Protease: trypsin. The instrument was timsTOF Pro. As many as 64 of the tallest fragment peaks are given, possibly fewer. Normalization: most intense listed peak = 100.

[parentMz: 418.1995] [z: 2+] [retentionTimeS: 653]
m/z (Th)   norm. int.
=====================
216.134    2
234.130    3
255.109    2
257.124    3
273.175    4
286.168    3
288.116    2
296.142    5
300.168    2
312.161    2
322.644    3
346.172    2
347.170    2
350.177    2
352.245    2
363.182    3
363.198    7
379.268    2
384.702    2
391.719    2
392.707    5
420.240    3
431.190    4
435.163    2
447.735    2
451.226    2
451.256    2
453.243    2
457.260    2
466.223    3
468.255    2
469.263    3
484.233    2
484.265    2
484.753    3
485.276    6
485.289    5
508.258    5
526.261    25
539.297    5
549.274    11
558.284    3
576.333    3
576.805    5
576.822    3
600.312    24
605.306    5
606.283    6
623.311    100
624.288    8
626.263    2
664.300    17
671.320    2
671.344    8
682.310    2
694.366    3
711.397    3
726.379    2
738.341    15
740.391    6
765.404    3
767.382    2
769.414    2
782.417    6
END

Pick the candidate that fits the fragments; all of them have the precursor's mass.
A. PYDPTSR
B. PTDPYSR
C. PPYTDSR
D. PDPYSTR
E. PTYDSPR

Candidate D. The matched b and y ions number 2 for A, 1 for B, 1 for C, 5 for D and 1 for E.

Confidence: 0.98
Fragment ions: 312.161 -> y5++; 346.172 -> y3-NH3; 363.198 -> y3; 526.261 -> y4; 605.306 -> y5-H2O; 606.283 -> y5-NH3; 623.311 -> y5; 738.341 -> y6